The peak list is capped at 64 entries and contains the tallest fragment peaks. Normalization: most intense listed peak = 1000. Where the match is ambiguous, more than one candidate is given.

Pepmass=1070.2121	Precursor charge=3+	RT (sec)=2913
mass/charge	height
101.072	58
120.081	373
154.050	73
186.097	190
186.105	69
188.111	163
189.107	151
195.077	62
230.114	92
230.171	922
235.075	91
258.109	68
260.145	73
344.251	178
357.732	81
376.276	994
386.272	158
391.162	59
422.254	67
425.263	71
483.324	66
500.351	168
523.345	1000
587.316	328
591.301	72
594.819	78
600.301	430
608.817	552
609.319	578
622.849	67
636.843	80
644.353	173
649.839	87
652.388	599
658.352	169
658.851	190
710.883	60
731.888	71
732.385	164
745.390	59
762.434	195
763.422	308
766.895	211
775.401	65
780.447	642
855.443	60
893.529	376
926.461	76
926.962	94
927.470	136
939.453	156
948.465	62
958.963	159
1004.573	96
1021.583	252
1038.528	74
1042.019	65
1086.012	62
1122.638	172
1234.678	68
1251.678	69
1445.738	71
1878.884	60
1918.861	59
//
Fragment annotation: [(101.07, "imm. Q"), (120.08, "imm. F"), (230.11, "QT internal"), (230.17, "tag ion"), (235.08, "SM(ox) internal"), (258.11, "QE internal"), (376.28, "y1"), (386.27, "b1"), (391.16, "FDQ internal"), (523.35, "y2"), (600.30, "b10-NH3++"), (608.82, "b10++"), (609.32, "b10++ isotope"), (649.84, "b11-NH3++"), (652.39, "y3"), (658.35, "b11++"), (658.85, "b11++ isotope"), (731.89, "b12++"), (762.43, "y4-H2O"), (763.42, "y4-NH3"), (766.90, "b13-NH3++"), (775.40, "b13++"), (780.45, "y4"), (893.53, "y5"), (1004.57, "y6-NH3"), (1021.58, "y6"), (1086.01, "b18-NH3++"), (1122.64, "y7"), (1445.74, "b12-NH3")]
Suggested sequence: (tmt)-RR(cit)AGAEGSSNVFSM(ox)FDQTQIQEFK(tmt)
Match probability: 0.95
Elemental formula: C133[13C]8H220N36[15N]2O45S | Calculated mass: 3207.6025 Da | Mass error: +3.7 ppm | Bonds covered: 12 of 23 | Protein: Myosin regulatory light chain 11 (Myl11, P97457) | Neutral mass: 3207.614 Da

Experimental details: The analysed material came from Mus musculus. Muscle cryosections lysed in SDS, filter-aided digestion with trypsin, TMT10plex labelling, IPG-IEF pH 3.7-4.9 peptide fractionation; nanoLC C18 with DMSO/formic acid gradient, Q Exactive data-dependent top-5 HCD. Conditions of this sample: strain: C57BL/6 background; material: tibialis anterior muscle; health: mixed: healthy and Duchenne muscular dystrophy models; time: 80 weeks of age; multiplexed genotypes: wild type, mdx, mdx52 (3 mice each); fraction: IEF fraction 60. Proteins were cut into peptides with trypsin. Spectra were acquired by HCD fragmentation; the instrument was Q Exactive.